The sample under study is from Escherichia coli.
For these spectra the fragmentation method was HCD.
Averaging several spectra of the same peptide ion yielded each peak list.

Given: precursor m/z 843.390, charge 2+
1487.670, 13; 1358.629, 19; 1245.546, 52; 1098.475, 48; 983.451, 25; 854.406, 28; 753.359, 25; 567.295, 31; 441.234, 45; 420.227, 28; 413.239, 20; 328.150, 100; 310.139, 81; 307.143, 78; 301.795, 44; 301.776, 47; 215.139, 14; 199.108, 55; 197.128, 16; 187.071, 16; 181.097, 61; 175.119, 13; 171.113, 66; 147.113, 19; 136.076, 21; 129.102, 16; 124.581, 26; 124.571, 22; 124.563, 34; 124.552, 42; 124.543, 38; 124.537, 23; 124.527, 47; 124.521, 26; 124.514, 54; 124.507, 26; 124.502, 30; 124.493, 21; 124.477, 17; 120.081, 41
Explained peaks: 147.113: y(1) +K; 307.143: y(2) +C[Carbamidomethyl]; 420.227: y(3) +L; 567.295: y(4) +F; 753.359: y(6) +GE; 854.406: y(7) +T; 983.451: y(8) +E; 1098.475: y(9) +D; 1245.546: y(10) +F; 1358.629: y(11) +L; 1487.670: y(12) +E; 199.108: b(2) +PT; 328.150: b(3) +E; 441.234: b(4) +L; 129.102: y(1)-H2O; 181.097: b(2)-H2O; 310.139: b(3)-H2O; 171.113: a(2); 413.239: a(4); 187.071: int(GE); 120.081: imm(F)
Best match: PTELFDETGEFLC[Carbamidomethyl]K, confident, 99%
Mods: carbamidomethylation on C13
Formula: C75H112N16O26S
Theoretical neutral mass: 1684.7654 Da
Cleavages seen: 11 of 13
Order not shown by the fragments: P1-T2, G9-E10